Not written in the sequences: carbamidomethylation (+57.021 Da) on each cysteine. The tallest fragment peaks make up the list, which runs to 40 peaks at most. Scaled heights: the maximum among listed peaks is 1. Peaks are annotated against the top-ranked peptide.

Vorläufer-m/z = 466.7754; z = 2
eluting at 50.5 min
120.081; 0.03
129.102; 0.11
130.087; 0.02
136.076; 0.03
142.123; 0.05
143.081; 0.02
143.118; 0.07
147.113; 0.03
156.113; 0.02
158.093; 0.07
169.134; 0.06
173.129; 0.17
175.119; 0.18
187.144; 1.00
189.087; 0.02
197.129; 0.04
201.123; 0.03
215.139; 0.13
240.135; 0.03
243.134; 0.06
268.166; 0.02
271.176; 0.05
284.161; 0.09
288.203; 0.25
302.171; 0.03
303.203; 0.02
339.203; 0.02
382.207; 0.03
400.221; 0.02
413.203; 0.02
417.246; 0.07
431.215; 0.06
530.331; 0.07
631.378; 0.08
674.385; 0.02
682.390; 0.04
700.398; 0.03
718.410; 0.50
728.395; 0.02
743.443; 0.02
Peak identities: 158.093 y1-NH3, 173.129 internal LS-CO, 175.119 y1, 187.144 a2, 189.087 internal ST, 197.129 b2-H2O, 201.123 internal LS, 215.139 b2, 243.134 internal LE, 271.176 y2-NH3, 284.161 b3-H2O, 288.203 y2, 302.171 b3, 400.221 y3-NH3, 417.246 y3, 431.215 internal STLE, 530.331 y4, 631.378 y5, 700.398 y6-H2O, 718.410 y6
Proposed peptide: TLSTLEIR
Certainty: firm
Runners-up: none found
PTMs: none | Share of listed intensity explained: 81% | Cleavages seen: 6 of 7 | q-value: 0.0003 | Protein match: Uncharacterized protein TP-0789 domain-containing protein (TDE_0468, Q73QH5) | Protein positions: 53-60 | Species: Treponema denticola | Residues the ladder does not order: T1-L2

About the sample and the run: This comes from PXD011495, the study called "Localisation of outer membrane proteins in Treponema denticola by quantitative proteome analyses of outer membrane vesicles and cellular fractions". The sample is from Treponema denticola ATCC 35405. Recorded for this sample: strain: ATCC 35405. Protease: trypsin. MS2 spectra: HCD, acquired on Q Exactive.